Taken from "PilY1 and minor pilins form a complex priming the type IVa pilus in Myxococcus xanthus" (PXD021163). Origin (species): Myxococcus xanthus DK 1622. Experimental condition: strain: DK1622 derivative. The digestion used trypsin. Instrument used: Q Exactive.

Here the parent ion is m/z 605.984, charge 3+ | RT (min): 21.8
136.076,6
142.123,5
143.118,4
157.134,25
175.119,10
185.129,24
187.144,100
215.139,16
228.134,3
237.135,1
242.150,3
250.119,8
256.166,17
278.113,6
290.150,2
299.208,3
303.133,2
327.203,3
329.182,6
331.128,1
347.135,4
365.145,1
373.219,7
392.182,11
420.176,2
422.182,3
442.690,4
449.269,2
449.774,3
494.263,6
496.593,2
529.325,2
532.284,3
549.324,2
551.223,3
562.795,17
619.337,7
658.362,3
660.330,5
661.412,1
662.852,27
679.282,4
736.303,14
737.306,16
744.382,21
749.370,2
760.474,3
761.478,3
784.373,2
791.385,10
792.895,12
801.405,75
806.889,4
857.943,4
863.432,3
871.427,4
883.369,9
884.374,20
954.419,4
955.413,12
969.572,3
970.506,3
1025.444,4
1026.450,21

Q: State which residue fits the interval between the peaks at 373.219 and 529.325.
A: The distance between the peaks is 156.106, which fits the residue mass of arginine (R), 156.101.

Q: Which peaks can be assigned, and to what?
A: 136.076: imm Y; 175.119: y1; 187.144: a2; 215.139: b2; 228.134: int(IN); 237.135: int(HV); 250.119: int(NY-CO); 278.113: int(NY); 329.182: b3; 347.135: int(NYS-H2O); 365.145: int(NYS); 373.219: y3; 494.263: y8^2; 496.593: y12^3; 529.325: y4; 562.795: y9^2; 619.337: y10^2; 658.362: y5; 662.852: y11^2; 744.382: y12^2; 792.895: y13-NH3^2; 801.405: y13^2; 857.943: y14^2; 871.427: y7-NH3

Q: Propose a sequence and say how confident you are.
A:
1. TINYSIHVTEERPTR [almost certain, 99%]
Apparently also in the isolation window: AIAAFGQEC[Carbamidomethyl]SR [z=2] - 185.129: b2; 256.166: b3; 327.203: b4; 422.182: y3; 551.223: y4; 679.282: y5; 736.303: y6; 883.369: y7; 1025.444: y9